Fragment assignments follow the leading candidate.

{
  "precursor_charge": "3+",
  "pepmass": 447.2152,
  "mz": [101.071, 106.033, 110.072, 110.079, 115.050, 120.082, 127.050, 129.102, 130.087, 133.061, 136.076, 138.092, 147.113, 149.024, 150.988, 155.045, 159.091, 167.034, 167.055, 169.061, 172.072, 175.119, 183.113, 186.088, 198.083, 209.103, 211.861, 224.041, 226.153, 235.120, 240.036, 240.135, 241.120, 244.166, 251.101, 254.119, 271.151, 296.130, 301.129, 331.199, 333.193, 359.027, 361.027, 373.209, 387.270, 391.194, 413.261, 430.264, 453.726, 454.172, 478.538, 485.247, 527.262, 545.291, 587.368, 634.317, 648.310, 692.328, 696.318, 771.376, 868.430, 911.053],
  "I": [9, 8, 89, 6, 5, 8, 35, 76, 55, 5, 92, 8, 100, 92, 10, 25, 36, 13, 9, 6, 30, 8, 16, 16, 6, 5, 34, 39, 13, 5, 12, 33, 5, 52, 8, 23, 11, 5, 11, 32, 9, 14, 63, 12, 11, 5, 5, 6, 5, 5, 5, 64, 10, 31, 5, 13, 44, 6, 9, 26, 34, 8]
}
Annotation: 147.113 = y1 | 244.166 = y2 | 331.199 = y3 | 430.264 = y4 | 545.291 = y5 | 692.328 = y6 | 271.151 = b2 | 485.247 = b4 | 648.310 = b5 | 129.102 = y1-18 | 130.087 = y1-17 | 226.153 = y2-18 | 136.076 = Imm-Y
Sequences that fit:
* NRVDYM[+15.9949]DVSPK, probability 99%
Modified residues: oxidation on M6
Formula: C56H90N16O20S
Error: -0.0 ppm
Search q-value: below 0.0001
Observed mass: 1338.624 Da
Order taken from the database: N1-R2, V3-D4

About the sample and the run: Taxon: Bacillus subtilis subsp. subtilis str. 168. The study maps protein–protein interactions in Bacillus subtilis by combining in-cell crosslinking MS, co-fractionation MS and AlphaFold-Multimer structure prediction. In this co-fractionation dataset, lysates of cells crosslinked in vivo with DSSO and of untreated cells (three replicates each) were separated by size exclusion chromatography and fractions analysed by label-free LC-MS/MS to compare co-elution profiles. Conditions of this sample: strain: 168. Digestion protease: trypsin. Instrument | Q Exactive.